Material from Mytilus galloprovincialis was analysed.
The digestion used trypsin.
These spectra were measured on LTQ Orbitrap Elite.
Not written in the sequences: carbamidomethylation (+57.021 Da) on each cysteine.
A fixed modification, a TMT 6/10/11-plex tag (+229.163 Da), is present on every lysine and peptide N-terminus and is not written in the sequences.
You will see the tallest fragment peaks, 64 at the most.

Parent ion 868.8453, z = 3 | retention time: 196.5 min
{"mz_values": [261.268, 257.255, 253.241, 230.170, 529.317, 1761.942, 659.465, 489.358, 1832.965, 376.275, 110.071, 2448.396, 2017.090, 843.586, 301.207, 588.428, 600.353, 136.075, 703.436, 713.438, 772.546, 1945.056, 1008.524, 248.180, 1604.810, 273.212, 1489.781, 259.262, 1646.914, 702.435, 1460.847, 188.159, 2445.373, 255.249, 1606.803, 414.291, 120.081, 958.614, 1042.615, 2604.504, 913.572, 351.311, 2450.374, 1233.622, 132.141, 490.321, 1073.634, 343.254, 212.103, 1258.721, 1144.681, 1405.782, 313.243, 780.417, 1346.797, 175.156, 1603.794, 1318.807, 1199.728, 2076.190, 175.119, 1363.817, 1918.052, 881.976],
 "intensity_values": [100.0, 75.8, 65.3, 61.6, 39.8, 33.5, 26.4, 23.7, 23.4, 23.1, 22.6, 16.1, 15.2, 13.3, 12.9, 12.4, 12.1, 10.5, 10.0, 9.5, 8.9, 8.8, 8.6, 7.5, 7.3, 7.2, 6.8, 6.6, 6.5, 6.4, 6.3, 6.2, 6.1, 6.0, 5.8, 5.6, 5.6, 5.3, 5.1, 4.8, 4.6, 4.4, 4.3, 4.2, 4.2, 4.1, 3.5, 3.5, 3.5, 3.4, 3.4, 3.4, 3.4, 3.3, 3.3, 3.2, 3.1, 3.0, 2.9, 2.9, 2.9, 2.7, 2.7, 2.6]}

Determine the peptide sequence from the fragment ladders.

In neutral form, the 3+ precursor at m/z 868.8453 has a mass of 2603.514 Da.

y series, read from the C-terminus, beginning at water plus a proton (19.018):
y1 376.275: +357.257 = K(+229.16)
y2 489.358: +113.083 = L/I
y3 588.428: +99.070 = V
y4 659.465: +71.037 = A
y5 772.546: +113.081 = L/I
y6 843.586: +71.040 = A
y7 958.614: +115.028 = D
y8 1073.634: +115.020 = D
y9 1144.681: +71.047 = A
y10 1258.721: +114.040 = N
y11 1405.782: +147.061 = F
y 2076.190: +670.408 = unidentified residues
The whole peptide (MH+) lies 528.33 above the last y ion, matching a gap that could be L/I + W, after taking off the terminal +229.16

b fragments, read from the N-terminus, starting with one proton (1.007):
b1 301.207: +300.200 = A with the terminal +229.16
b2 414.291: +113.084 = L/I
b3 529.317: +115.026 = D
b4 600.353: +71.036 = A
b5 713.438: +113.085 = L/I
b7 1199.728: +486.290 = a gap that could be E + K(+229.16)
b8 1346.797: +147.069 = F
b9 1460.847: +114.050 = N
b 1646.914: +186.067 = a gap that could be W, or A + D, or E + G
b 1761.942: +115.028 = D
b 1832.965: +71.023 = A
b 2017.090: +184.125 = a gap that could be A + L/I
Spacing between the final b ion and MH+ minus water: 569.42 = unidentified residues

Result: ALDAL<486.290>FNADDALAVLK, incomplete where a mass is shown. L = Leu or Ile.

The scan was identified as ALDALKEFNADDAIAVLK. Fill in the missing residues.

486.290 Da is K[+229.1629]E, whose residues add up to 486.300.
Peptide mass: 2603.514 Da (calculated).

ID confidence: 99%
Interpreted peaks: 120.081 = F immonium, 230.170 = whole tag, 273.212 = a1, 301.207 = b1, 376.275 = y1, 414.291 = b2, 489.358 = y2, 529.317 = b3, 588.428 = y3, 600.353 = b4, 659.465 = y4, 713.438 = b5, 772.546 = y5, 843.586 = y6, 958.614 = y7, 1073.634 = y8, 1144.681 = y9, 1199.728 = b7, 1258.721 = y10, 1318.807 = a8, 1346.797 = b8, 1405.782 = y11, 1460.847 = b9, 1646.914 = b11, 1761.942 = b12, 1832.965 = b13, 2017.090 = b15, 2076.190 = y15, 2604.504 = precursor